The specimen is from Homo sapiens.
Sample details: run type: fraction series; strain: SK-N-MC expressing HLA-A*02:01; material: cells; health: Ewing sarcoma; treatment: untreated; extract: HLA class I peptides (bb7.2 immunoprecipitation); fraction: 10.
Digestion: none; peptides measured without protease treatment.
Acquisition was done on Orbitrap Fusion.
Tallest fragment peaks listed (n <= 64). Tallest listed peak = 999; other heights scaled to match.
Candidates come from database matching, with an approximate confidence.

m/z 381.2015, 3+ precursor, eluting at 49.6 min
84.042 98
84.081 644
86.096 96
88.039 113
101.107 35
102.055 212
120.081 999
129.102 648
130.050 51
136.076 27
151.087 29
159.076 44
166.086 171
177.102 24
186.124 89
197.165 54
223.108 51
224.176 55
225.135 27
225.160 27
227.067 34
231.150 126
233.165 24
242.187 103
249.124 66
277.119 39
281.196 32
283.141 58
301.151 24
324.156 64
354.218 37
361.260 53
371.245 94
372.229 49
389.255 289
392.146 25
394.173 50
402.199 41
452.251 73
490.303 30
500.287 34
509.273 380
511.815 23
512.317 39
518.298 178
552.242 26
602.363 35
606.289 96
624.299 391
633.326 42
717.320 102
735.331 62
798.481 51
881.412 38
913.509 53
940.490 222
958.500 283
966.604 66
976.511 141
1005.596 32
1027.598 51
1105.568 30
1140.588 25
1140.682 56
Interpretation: KLFEDGKTGF
Est. probability: 99%
Mods: none; Error: +1.0 ppm; Share of listed intensity explained: 70%; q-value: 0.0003; Protein match: Probable ATP-dependent RNA helicase DDX52 (DDX52, Q9Y2R4); Residues: 322-331; Protein's organism: Homo sapiens; Residues the ladder does not order: K1-L2
Fragment matches:
84.042 98 ?
84.081 644 imm. K-NH3
86.096 96 imm. L/I
88.039 113 imm. D
101.107 35 a(1)
102.055 212 imm. E
120.081 999 imm. F
129.102 648 ?
130.050 51 ?
136.076 27 ?
151.087 29 ?
159.076 44 internal TG
166.086 171 y(1)
177.102 24 ?
186.124 89 b(3)-H2O 2+
197.165 54 ?
223.108 51 y(2)
224.176 55 b(2)-H2O
225.135 27 ?
225.160 27 b(2)-NH3
227.067 34 ?
231.150 126 ?
233.165 24 ?
242.187 103 b(2)
249.124 66 internal FE-CO
277.119 39 internal FE
281.196 32 ?
283.141 58 ?
301.151 24 internal DGK
324.156 64 y(3)
354.218 37 ?
361.260 53 a(3)
371.245 94 b(3)-H2O
372.229 49 b(3)-NH3
389.255 289 b(3)
392.146 25 internal FED
394.173 50 ?
402.199 41 internal DGKT
452.251 73 y(4)
490.303 30 a(4)
500.287 34 b(4)-H2O
509.273 380 y(5)
511.815 23 ?
512.317 39 ?
518.298 178 b(4)
552.242 26 ?
602.363 35 ?
606.289 96 y(6)-H2O
624.299 391 y(6)
633.326 42 b(5)
717.320 102 ?
735.331 62 y(7)-H2O
798.481 51 ?
881.412 38 ?
913.509 53 ?
940.490 222 ?
958.500 283 b(9)-H2O
966.604 66 ?
976.511 141 b(9)
1005.596 32 ?
1027.598 51 ?
1105.568 30 ?
1140.588 25 ?
1140.682 56 ?